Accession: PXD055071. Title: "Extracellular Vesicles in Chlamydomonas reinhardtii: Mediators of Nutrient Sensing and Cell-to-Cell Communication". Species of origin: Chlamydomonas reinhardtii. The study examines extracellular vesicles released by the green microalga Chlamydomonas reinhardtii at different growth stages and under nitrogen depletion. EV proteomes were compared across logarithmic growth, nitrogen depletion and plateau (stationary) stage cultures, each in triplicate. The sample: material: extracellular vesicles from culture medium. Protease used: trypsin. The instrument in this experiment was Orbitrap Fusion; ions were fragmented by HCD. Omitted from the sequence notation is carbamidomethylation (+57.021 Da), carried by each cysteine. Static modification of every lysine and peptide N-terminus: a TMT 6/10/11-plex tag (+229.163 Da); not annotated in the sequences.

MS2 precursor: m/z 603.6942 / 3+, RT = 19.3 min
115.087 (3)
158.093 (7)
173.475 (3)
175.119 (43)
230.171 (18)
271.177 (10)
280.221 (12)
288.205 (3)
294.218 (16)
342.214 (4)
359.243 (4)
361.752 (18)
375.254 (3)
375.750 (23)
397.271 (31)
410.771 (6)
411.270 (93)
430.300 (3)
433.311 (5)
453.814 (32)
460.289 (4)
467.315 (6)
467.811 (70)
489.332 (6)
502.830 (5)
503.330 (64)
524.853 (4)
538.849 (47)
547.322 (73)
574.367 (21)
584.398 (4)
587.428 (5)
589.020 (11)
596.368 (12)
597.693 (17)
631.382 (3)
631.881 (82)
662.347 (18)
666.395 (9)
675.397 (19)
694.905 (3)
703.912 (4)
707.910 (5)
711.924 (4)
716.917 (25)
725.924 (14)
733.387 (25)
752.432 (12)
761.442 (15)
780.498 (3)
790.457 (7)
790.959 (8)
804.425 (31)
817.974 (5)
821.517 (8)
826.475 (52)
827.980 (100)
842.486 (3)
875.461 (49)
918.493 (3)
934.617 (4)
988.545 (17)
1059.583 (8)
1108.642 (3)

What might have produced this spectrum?
KYAIAAADSTALR
How sure: secure, 99%

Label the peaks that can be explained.
411.270: b3^2
631.881: b8^2
547.322: y5
467.811: b4^2
503.330: b5^2
875.461: y9
538.849: b6^2
175.119: y1
804.425: y8
716.917: b10-18^2
733.387: y7
375.750: b2^2
574.367: b7^2
675.397: b9^2
230.171: whole tag
662.347: y6
597.693: p-18^3
988.545: y10
294.218: b1^2
761.442: b11^2
725.924: b10^2
752.432: b11-18^2
271.177: y2-17
666.395: b9-18^2
1059.583: y11
158.093: y1-17
587.428: b1
359.243: y3
342.214: y3-17
934.617: b4
460.289: y4
288.205: y2

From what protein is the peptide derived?
superoxide dismutase (MSD3, A8J3M8), residues 111 to 123.

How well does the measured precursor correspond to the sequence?
Calculated m/z: 603.6927; error: +2.5 ppm.